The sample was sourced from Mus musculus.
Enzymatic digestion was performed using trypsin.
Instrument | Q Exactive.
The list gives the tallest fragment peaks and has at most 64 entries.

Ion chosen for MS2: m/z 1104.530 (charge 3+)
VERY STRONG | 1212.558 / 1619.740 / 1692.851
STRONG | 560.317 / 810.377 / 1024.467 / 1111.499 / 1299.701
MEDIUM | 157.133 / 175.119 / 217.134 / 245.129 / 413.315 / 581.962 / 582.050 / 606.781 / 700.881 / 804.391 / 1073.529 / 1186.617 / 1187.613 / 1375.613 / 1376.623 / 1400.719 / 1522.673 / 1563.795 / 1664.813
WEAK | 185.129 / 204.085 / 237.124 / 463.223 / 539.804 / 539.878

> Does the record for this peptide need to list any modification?
Nope.

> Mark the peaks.
175.119 [y1 +R], 560.317 [y4 +KQE], 804.391 [y6 +ED], 1024.467 [y8 +GY], 1111.499 [y9 +S], 1212.558 [y10 +T], 606.781 [y10++], 1375.613 [y11 +Y], 1522.673 [y12 +F], 1619.740 [y13 +P], 810.377 [y13++], 185.129 [b2 +AI], 463.223 [b4 +YD], 1073.529 [b9], 1186.617 [b10 +L], 1299.701 [b11 +I], 1400.719 [b12 +T], 700.881 [b12++], 1563.795 [b13 +Y], 1692.851 [b14 +E], 1376.623 [b23++], 157.133 [a2], 217.134 [int(PF-CO)], 245.129 [int(PF)]

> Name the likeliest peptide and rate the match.
AIYDIERPDLITYEPFYTSGYEDKQER
P(correct): 99%
Also possible: none

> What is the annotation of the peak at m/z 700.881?
Ion: b12++. m/z: 700.881. Corresponds to the first 12 residues (AIYDIERPDLIT), charge 2+.

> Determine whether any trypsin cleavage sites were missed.
1, C-terminal to K24.

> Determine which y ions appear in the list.
y1, y4, y6, y8, y9, y10, y11, y12 and y13.

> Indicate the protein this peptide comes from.
Actin-binding LIM protein 1 (Ablim1, Q8K4G5), residues 438 to 464.